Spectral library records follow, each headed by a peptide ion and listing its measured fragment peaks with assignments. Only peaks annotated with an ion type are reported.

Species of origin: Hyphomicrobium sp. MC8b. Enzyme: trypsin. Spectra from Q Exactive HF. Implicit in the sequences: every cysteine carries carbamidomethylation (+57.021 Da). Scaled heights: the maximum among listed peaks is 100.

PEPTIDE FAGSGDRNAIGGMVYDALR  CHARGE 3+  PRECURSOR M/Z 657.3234
136.076 20 immonium Y
143.117 7 internal-IG-CO
158.092 11 y1-NH3
171.113 6 internal-IG
175.119 75 y1
191.118 96 a2
219.112 37 b2
228.135 28 internal-IGG
276.134 9 b3
279.098 10 internal-YD
288.204 24 y2
350.134 9 internal-YDA
718.383 22 y13++
805.352 8 b8
876.414 65 y17++
911.942 26 y18++
924.459 7 y8
981.482 100 y9
1075.529 8 a12
1094.563 11 y10
1103.518 28 b12
1165.616 8 y11
1166.613 8 y11 13C
Posterior probability: 99%